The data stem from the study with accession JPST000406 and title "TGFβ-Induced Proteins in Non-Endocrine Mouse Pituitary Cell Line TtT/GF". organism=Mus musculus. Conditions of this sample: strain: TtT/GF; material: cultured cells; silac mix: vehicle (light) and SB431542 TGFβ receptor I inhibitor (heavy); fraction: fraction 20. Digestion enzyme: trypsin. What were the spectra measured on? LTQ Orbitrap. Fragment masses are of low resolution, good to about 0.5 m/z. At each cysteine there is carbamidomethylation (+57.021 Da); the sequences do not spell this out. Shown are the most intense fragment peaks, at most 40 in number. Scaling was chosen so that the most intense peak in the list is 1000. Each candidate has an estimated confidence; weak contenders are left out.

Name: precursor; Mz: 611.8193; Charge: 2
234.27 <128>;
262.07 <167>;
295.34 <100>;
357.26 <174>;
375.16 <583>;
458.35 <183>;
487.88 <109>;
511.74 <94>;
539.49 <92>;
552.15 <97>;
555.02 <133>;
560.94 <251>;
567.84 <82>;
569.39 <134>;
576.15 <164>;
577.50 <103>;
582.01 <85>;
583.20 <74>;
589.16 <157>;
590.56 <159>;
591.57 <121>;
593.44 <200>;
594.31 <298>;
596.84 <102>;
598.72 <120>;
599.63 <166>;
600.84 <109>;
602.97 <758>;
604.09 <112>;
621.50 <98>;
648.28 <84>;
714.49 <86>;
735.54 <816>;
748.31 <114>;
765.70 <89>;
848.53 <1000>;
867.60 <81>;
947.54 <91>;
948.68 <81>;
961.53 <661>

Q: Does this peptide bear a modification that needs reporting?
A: Yes, the following: a heavy SILAC label on R9.

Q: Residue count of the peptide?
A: A total of 9 residues.

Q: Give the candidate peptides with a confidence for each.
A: NFLINYYNR[Label:13C(6)], probability 0.99

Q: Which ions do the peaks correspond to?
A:
* 295.34 = y2
* 458.35 = y3
* 621.50 = y4
* 735.54 = y5
* 848.53 = y6
* 961.53 = y7
* 555.02 = y8++
* 262.07 = b2
* 375.16 = b3
* 357.26 = b3-H2O
* 748.31 = b6-NH3
* 234.27 = a2
* 602.97 = precursor-H2O++

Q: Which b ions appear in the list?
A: b2 and b3.